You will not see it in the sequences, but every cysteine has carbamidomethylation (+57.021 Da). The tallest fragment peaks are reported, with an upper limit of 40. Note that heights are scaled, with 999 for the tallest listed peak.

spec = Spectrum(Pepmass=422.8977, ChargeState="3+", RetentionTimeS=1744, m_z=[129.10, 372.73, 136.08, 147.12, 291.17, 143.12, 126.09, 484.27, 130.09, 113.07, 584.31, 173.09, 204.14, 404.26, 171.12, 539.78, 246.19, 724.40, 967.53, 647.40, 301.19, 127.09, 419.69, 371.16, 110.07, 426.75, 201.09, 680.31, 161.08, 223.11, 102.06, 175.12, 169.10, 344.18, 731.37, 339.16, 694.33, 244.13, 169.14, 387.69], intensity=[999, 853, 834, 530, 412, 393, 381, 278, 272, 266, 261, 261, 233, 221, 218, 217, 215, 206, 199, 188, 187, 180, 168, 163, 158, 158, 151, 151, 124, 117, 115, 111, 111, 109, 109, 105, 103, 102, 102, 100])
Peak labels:
147.12 y1 +K
246.19 y2 +V
724.40 y6
426.75 y7²⁺ +K
967.53 y8 +N[Deamidated]
484.27 y8²⁺
584.31 y10²⁺ +AE
171.12 b2 +VA
129.10 y1-H2O
130.09 y1-NH3
539.78 y9-H2O²⁺
143.12 a2
102.06 Imm-E
136.08 Imm-Y
Likeliest peptide: VAEN[Deamidated]KDTYVVK
Reliability: 99%
Competing matches: none found
Mods: deamidation on N4 | Error: +16.5 ppm | Explained intensity: 49% | Bond coverage: 7 of 10 | Protein match: Endopeptidase p60 (CNY62_03815, A0A1D2L2U8) | Species: Brochothrix thermosphacta | Observed mass: 1265.671 Da | Stretches of unproven order: D6-V9

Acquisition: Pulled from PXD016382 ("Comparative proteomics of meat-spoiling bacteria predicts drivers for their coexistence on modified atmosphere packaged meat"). The sample: material: bacterial cells; medium: meat simulation medium; time: exponential growth phase. Peptides were produced with trypsin as the protease. The fragmentation method was HCD, and the measurements were made on Q Exactive HF-X.